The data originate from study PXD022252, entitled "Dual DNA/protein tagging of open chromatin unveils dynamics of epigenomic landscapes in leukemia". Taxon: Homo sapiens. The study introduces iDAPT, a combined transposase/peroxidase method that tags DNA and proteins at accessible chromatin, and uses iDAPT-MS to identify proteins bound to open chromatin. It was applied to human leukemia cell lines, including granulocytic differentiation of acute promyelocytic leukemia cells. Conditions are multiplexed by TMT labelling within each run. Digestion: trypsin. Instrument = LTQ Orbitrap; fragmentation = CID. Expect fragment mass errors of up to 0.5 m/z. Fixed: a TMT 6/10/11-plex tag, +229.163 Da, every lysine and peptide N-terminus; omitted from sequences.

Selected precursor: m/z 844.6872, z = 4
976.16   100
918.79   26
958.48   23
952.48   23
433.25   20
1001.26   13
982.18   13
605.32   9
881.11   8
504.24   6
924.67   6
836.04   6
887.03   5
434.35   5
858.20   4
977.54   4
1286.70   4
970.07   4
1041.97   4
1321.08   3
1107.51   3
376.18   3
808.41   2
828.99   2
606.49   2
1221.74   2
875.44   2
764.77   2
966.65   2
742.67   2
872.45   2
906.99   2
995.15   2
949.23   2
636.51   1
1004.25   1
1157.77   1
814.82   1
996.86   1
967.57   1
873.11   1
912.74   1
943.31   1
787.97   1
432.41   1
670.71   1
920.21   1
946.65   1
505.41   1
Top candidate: AQPLEDLAGFTELSETSGHTQESLTAGK
Est. probability: 0.90
Modifications: only the fixed ones
Formula: C140[13C]8H237N35[15N]2O52
Monoisotopic mass: 3374.7247 Da
Precursor mass error: -1.5 ppm
Explained intensity: 19%
Backbone bonds with an ion: 5 of 27
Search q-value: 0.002
Protein: Proliferation marker protein Ki-67 (MKI67, P46013)
Protein positions: 2673-2700
Taxon: Homo sapiens
Measured neutral mass: 3374.720 Da
Order not fixed by the main ion series: A1-Q21, E22-L24
Fragment assignments: 376.18 [y1], 433.25 [y2], 434.35 [y2 isotope], 504.24 [y3], 505.41 [y3 isotope], 605.32 [y4], 606.49 [y4 isotope], 828.99 [y14-H2O^2+], 1001.26 [b17-H2O^2+], 1221.74 [b21^2+]